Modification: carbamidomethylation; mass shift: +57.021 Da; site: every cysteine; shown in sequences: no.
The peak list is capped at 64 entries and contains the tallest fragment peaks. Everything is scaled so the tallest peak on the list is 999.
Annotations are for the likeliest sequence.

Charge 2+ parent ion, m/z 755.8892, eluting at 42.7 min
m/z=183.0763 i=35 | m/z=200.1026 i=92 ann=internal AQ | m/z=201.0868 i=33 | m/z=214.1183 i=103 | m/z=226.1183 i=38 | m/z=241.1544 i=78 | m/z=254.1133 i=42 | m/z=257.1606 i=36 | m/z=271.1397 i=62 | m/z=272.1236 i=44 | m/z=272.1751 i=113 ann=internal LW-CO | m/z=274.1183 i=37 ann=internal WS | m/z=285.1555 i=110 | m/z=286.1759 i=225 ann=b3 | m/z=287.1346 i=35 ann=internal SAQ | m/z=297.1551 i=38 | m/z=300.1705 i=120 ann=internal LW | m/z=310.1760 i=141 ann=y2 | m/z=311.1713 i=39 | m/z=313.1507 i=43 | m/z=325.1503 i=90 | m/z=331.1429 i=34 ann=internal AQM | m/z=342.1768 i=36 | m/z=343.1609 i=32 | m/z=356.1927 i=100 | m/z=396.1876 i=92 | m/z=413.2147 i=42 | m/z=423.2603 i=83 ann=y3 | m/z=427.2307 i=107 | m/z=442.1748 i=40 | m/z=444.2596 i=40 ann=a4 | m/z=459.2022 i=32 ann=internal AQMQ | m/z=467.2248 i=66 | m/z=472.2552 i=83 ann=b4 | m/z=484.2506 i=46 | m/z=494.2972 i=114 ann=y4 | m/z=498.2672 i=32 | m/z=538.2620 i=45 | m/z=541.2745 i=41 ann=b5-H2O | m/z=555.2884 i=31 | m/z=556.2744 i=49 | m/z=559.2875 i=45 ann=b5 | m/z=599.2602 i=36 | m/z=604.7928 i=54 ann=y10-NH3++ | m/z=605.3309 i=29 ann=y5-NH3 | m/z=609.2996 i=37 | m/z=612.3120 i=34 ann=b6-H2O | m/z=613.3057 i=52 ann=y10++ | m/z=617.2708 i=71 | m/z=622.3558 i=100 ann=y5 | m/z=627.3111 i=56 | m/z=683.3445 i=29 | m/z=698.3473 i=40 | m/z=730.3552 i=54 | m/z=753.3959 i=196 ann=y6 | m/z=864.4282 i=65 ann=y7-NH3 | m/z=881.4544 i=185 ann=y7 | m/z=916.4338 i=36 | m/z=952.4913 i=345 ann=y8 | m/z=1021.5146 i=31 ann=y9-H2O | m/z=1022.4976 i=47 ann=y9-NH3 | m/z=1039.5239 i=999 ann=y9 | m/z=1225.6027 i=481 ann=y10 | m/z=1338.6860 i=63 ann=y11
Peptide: TALWSAQMQALYK (confidence 0.99)
Modifications: none; Elemental formula: C69H107N17O19S; Bonds covered: 10 of 12; Species: Chaetomium thermophilum

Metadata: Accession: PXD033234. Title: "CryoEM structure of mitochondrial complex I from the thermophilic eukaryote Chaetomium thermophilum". The biological material was derived from Thermochaetoides thermophila. Conditions of this sample: material: purified mitochondrial complex I. Protein cleavage by trypsin. The fragmentation method was HCD, and the measurements were made on Orbitrap Fusion Lumos.